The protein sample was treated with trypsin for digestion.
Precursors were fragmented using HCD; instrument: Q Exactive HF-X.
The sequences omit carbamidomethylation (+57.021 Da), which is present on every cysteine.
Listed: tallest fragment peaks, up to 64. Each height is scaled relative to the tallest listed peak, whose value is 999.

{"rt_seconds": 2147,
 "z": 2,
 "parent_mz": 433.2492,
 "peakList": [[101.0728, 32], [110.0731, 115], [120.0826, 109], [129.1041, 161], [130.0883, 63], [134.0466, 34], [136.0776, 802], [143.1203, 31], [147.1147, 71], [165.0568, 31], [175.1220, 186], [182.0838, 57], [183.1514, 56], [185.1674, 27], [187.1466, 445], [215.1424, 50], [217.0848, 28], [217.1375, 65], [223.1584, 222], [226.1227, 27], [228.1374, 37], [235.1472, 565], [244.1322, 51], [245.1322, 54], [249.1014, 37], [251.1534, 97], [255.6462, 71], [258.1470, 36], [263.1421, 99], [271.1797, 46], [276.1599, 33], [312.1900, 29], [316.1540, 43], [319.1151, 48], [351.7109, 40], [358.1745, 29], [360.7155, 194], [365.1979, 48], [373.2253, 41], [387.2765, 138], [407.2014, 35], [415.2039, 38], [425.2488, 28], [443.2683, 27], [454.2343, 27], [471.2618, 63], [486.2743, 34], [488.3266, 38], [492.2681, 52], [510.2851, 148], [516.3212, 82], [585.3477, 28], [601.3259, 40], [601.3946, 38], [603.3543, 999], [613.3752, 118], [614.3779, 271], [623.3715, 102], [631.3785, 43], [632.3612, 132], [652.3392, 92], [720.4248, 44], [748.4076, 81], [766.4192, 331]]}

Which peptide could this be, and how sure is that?
VYSEVLR
Est. probability: 0.99

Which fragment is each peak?
603.3543 y(5); 136.0776 imm(Y); 235.1472 a(2); 766.4192 y(6); 175.1220 y(1); 387.2765 y(3); 263.1421 b(2); 516.3212 y(4); 748.4076 y(6)-H2O; 245.1322 b(2)-H2O; 271.1797 y(2)-NH3; 316.1540 int. SEV; 585.3477 y(5)-H2O; 217.0848 int. SE

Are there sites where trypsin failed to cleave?
No.

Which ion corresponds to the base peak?
m/z 603.3543 = y(5); the last 5 residues (SEVLR), charge 1+.

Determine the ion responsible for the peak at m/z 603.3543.
Assignment for m/z 603.3543: y(5), i.e. the last 5 residues (SEVLR), charge 1+.

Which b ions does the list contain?
b2.